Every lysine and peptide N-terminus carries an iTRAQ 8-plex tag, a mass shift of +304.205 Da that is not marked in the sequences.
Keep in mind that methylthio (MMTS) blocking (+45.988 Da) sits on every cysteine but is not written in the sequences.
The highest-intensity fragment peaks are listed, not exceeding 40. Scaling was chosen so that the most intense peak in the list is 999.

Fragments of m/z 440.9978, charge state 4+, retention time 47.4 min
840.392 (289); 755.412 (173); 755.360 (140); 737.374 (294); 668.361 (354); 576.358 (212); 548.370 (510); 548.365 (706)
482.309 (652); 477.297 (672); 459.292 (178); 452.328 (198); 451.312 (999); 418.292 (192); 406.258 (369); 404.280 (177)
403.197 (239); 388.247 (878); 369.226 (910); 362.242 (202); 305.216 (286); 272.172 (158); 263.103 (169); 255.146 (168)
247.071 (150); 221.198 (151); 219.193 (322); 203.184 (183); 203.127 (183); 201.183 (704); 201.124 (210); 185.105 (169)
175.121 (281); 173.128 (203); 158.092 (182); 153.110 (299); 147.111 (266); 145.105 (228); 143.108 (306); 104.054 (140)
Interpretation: TFDSIVMDPK [90%]
Theoretical neutral mass: 1759.9640 Da
Error: -1.1 ppm
Bonds covered: 4 of 9
Organism: Homo sapiens
Stretches of unproven order: F2-D3, S4-D8
Explained peaks: 104.054 = imm M; 406.258 = b1; 451.312 = y1; 548.370 = y2; 668.361 = b3; 737.374 = b4-H2O

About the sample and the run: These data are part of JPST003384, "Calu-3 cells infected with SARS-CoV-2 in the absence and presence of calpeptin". Sample source (organism): Homo sapiens. Recorded for this sample: strain: Calu-3; material: cells. Digested with trypsin. Instrument | TripleTOF 5600.